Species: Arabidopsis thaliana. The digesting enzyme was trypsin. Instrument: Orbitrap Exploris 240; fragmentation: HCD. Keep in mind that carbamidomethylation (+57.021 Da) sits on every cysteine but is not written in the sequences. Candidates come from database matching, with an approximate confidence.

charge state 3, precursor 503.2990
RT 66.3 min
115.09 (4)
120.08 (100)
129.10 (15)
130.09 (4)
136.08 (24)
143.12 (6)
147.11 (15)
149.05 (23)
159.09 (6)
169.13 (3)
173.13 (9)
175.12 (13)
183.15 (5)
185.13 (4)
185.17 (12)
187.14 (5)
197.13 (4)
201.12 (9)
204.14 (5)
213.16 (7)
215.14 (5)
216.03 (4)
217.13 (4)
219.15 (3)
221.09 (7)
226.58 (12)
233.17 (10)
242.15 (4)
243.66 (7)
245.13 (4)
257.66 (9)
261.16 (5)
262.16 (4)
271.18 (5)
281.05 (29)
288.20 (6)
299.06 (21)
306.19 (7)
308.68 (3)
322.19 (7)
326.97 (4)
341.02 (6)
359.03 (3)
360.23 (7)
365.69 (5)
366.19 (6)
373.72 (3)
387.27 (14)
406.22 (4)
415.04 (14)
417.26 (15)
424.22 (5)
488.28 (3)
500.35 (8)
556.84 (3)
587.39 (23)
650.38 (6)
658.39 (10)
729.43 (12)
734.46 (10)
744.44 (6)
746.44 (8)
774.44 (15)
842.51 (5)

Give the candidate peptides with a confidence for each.
1) FRIPPYFSLVIR (near certain, 99%)

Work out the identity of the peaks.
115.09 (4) [unknown]
120.08 (100) [immonium F]
129.10 (15) [unknown]
130.09 (4) [unknown]
136.08 (24) [immonium Y]
143.12 (6) [unknown]
147.11 (15) [unknown]
149.05 (23) [unknown]
159.09 (6) [unknown]
169.13 (3) [unknown]
173.13 (9) [int(SL-CO)]
175.12 (13) [y1]
183.15 (5) [unknown]
185.13 (4) [unknown]
185.17 (12) [int(LV-CO)]
187.14 (5) [unknown]
197.13 (4) [unknown]
201.12 (9) [int(SL)]
204.14 (5) [unknown]
213.16 (7) [int(LV)]
215.14 (5) [unknown]
216.03 (4) [unknown]
217.13 (4) [unknown]
219.15 (3) [unknown]
221.09 (7) [unknown]
226.58 (12) [unknown]
233.17 (10) [unknown]
242.15 (4) [unknown]
243.66 (7) [unknown]
245.13 (4) [unknown]
257.66 (9) [b4^2+]
261.16 (5) [unknown]
262.16 (4) [unknown]
271.18 (5) [y2-NH3]
281.05 (29) [unknown]
288.20 (6) [y2]
299.06 (21) [unknown]
306.19 (7) [b5^2+]
308.68 (3) [unknown]
322.19 (7) [unknown]
326.97 (4) [unknown]
341.02 (6) [unknown]
359.03 (3) [unknown]
360.23 (7) [unknown]
365.69 (5) [unknown]
366.19 (6) [unknown]
373.72 (3) [unknown]
387.27 (14) [y3]
406.22 (4) [unknown]
415.04 (14) [unknown]
417.26 (15) [b3]
424.22 (5) [unknown]
488.28 (3) [unknown]
500.35 (8) [y4]
556.84 (3) [unknown]
587.39 (23) [y5]
650.38 (6) [unknown]
658.39 (10) [b11-H2O^2+]
729.43 (12) [unknown]
734.46 (10) [y6]
744.44 (6) [unknown]
746.44 (8) [a6]
774.44 (15) [b6]
842.51 (5) [unknown]

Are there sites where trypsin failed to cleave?
Missed cleavages: 1; C-terminal to R2.

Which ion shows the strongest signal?
m/z 120.08: immonium F, the immonium ion of phenylalanine.

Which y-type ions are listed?
y1, y2, y3, y4, y5 and y6.